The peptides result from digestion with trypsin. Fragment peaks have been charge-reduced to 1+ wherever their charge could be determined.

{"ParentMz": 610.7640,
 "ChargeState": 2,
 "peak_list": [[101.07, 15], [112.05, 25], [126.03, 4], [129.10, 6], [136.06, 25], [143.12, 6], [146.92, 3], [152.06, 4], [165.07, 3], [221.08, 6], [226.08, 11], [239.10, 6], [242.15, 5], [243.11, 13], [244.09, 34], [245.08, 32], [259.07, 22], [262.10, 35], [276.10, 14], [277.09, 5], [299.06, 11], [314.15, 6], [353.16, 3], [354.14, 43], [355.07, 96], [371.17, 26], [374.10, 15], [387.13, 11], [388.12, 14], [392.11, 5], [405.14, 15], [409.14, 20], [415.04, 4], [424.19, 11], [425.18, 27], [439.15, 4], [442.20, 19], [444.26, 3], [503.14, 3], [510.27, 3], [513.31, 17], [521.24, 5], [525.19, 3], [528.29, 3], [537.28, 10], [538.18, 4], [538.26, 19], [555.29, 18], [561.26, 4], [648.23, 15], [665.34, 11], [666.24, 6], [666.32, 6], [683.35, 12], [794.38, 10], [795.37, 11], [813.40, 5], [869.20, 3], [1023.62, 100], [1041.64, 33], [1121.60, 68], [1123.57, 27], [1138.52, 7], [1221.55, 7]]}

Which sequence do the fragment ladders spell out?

A precursor at m/z 610.7640 with charge 2+ means a neutral mass of 1219.513 Da.

Take water plus a proton (19.018) as the start and read the y series from the C-terminus:
y2 262.10: +243.08 = a mass that would fit D + Q, or E + N, or G + W
y3 409.14: +147.04 = M(+15.99)
y4 538.18: +129.04 = E
y5 666.24: +128.06 = Q
Going from the last y ion to the whole peptide (MH+): 554.28 = a gap, left open

Series: b; read from: N-terminus; start: a proton (1.007):
b2 243.11: +242.10 = a mass that would fit N + Q
b3 371.17: +128.06 = Q
b4 442.20: +71.03 = A
b5 555.29: +113.09 = L/I
b6 683.35: +128.06 = Q

Sequence with mass gaps: [242.10 Da]QALQEM(ox)[243.08 Da]. Mass does not tell L from I, so L stands for either.

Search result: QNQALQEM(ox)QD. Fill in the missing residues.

- QN: calculated 242.102, observed 242.10
- QD: calculated 243.086, observed 243.08
The whole peptide comes to 1219.514 Da, against 1219.513 measured.

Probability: 99%
What each peak is:
- a1, 101.07
- b2-NH3, 226.08
- LQ internal, 242.15
- b2, 243.11
- y2-H2O, 244.09
- y2-NH3, 245.08
- EM(ox)-H2O internal, 259.07
- y2, 262.10
- M(ox)Q internal, 276.10
- EM(ox) internal, 277.09
- NQA internal, 314.15
- b3-H2O, 353.16
- b3-NH3, 354.14
- b3, 371.17
- QEM(ox)-H2O internal, 387.13
- y3-NH3, 392.11
- QEM(ox) internal, 405.14
- y3, 409.14
- b4-H2O, 424.19
- b4-NH3, 425.18
- b4, 442.20
- b5-H2O, 537.28
- y4, 538.18
- b5-NH3, 538.26
- b5, 555.29
- y5-H2O, 648.23
- b6-H2O, 665.34
- y5, 666.24
- b6-NH3, 666.32
- b6, 683.35
- b7-H2O, 794.38
- b7-NH3, 795.37